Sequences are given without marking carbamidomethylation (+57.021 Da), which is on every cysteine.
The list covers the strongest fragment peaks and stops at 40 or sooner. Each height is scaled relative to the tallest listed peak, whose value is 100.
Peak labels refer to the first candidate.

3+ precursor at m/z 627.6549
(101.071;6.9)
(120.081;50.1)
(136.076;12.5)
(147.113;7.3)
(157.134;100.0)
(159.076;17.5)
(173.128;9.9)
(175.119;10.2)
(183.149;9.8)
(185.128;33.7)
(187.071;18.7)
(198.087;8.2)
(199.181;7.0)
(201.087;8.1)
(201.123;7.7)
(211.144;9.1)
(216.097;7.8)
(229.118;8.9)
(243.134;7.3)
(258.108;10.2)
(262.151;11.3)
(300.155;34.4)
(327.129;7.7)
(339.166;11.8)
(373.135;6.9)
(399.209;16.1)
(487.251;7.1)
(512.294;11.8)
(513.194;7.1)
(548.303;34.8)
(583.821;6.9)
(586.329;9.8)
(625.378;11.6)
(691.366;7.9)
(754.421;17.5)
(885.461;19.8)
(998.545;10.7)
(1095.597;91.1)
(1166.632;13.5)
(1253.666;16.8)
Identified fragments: 175.119 -> y1, 262.151 -> y2, 399.209 -> y3, 512.294 -> y4, 625.378 -> y5, 754.421 -> y6, 885.461 -> y7, 998.545 -> y8, 1095.597 -> y9, 548.303 -> y9(2+), 1166.632 -> y10, 583.821 -> y10(2+), 1253.666 -> y11, 691.366 -> y13(2+), 185.128 -> b2, 300.155 -> b3, 157.134 -> a2, 159.076 -> AS internal, 183.149 -> PL-CO internal, 187.071 -> DA internal, 198.087 -> GAS-H2O internal, 201.087 -> AE internal, 201.123 -> ID-CO internal, 211.144 -> PL internal, 216.097 -> GAS internal, 229.118 -> ID internal, 243.134 -> EL internal, 258.108 -> AEG internal, 373.135 -> DAEG internal
Suggested sequence: AIDAEGASAPLMELLHSR
Confidence: 99%
Modifications: none
Formula: C80H133N23O27S
Error: -1.8 ppm
Explained intensity: 81%
Taxon: Homo sapiens

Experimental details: The sample is from Homo sapiens. Sample conditions: material: saliva; clinical group: healthy; fraction: 6. Fragmentation = HCD.